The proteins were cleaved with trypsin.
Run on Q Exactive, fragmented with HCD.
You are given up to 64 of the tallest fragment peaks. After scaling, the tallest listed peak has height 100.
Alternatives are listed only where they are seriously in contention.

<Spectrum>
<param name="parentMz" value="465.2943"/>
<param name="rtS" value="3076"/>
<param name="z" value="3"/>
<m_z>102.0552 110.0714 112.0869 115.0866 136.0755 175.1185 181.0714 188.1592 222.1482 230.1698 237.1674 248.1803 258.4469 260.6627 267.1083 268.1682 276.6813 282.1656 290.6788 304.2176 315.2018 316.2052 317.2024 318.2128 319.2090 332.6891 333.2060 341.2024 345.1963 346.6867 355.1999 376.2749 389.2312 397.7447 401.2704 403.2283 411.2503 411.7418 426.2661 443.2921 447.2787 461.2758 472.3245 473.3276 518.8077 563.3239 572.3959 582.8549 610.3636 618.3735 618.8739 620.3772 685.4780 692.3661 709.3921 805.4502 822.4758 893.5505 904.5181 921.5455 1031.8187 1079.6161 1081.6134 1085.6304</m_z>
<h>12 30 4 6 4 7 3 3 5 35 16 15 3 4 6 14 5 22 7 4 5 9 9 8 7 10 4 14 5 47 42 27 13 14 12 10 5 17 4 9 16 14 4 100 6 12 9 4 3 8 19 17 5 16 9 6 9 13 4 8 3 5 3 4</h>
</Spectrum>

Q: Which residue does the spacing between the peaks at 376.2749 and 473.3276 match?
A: That is a gap of 97.0527, so it matches proline (P) (residue mass 97.0528).

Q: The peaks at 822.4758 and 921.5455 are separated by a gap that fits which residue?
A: Subtraction gives 99.0697, which matches the residue mass of valine (V) (99.0684).

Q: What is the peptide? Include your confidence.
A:
* [+229.1629]-GRHEIVPK[+229.1629]: high, 99%

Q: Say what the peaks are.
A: immonium E (102.0552), immonium H (110.0714), immonium R-NH3 (112.0869), b2++ (222.1482), whole tag (230.1698), y2++ (237.1674), HE internal (267.1083), b3-NH3++ (282.1656), b3++ (290.6788), b4-NH3++ (346.6867), b4++ (355.1999), y1 (376.2749), b5-NH3++ (403.2283), b5++ (411.7418), b2-NH3 (426.2661), b2 (443.2921), b6++ (461.2758), y2 (473.3276), b3-NH3 (563.3239), y3 (572.3959), y4 (685.4780), b4-NH3 (692.3661), b4 (709.3921), b5-NH3 (805.4502), b5 (822.4758), a6 (893.5505), b6-NH3 (904.5181), b6 (921.5455)